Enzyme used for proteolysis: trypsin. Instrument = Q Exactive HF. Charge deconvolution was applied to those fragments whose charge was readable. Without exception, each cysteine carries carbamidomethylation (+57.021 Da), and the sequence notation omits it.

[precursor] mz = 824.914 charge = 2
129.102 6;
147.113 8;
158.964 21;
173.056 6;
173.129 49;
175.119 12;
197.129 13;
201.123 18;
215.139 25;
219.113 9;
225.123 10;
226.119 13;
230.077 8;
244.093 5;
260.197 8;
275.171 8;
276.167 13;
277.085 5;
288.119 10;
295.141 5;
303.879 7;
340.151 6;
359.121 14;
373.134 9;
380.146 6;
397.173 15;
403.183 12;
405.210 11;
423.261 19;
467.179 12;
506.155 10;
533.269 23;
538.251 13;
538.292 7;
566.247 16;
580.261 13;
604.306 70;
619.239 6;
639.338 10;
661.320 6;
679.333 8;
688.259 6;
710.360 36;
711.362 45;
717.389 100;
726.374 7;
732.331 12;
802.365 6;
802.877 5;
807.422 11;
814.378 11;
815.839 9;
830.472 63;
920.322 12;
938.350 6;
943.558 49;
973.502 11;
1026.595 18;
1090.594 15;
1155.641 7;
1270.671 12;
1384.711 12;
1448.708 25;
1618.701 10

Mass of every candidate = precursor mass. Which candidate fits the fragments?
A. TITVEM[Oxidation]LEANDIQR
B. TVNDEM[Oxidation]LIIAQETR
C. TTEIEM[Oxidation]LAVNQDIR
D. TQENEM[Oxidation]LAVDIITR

B, that is, TVNDEM[Oxidation]LIIAQETR. For the b and y ions, the match counts are 2 for A, 11 for B, 2 for C and 3 for D.

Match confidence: confident, 99%
Peak labels:
717.389	y6
604.306	y5
830.472	y7
173.129	a2
943.558	y8
1448.708	y12
533.269	y4
1026.595	y9-CH4SO
201.123	b2
1090.594	y9
359.121	int NDE
276.167	y2
1384.711	y12-CH4SO
1270.671	y11-CH4SO
175.119	y1
405.210	y3
506.155	int NDEM[Oxidation]
230.077	int ND
1155.641	y10-CH4SO
688.259	b6-H2O
277.085	int EM[Oxidation]